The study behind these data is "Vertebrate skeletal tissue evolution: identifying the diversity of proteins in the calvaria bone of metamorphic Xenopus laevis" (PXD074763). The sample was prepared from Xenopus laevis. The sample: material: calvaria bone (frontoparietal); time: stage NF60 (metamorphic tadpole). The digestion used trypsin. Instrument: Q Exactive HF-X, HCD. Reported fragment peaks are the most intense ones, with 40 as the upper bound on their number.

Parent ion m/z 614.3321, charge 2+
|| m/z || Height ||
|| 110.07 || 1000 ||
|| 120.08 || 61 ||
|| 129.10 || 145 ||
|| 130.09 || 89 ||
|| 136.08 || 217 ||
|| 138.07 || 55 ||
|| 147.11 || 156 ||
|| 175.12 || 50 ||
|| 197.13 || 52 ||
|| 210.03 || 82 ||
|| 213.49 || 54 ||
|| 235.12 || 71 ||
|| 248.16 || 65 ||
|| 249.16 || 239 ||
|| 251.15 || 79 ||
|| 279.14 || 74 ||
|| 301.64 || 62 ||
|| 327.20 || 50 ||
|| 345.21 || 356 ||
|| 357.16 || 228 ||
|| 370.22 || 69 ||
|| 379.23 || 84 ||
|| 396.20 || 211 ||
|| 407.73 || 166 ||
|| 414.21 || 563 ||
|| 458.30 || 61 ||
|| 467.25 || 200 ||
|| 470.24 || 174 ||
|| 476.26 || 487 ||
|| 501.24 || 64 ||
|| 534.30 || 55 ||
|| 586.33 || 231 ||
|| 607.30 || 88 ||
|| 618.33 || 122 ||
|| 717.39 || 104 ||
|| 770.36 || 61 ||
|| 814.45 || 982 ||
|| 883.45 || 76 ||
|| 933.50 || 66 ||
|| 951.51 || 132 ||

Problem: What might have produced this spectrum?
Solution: YIHPVC(cam)LPTK, 0.99

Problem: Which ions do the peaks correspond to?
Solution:
110.07  H immonium
129.10  y1-18
130.09  y1-17
136.08  Y immonium
147.11  y1
197.13  int(PV)
235.12  int(HP)
248.16  y2
249.16  a2
251.15  int(IH)
327.20  y3-18
345.21  y3
357.16  int(PVC(cam))
396.20  b3-18
407.73  y7^2
414.21  b3
458.30  y4
467.25  y8-18^2
470.24  int(PVC(cam)L)
476.26  y8^2
618.33  y5
717.39  y6
770.36  b6
814.45  y7
883.45  b7
933.50  y8-18
951.51  y8

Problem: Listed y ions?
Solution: y1, y2, y3, y4, y5, y6, y7 and y8.

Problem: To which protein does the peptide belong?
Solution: Prothrombin (LOC443652, Q6GNK4), residues 470 to 479; number of other genes with the same peptide: 3.

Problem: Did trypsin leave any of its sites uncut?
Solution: It has none.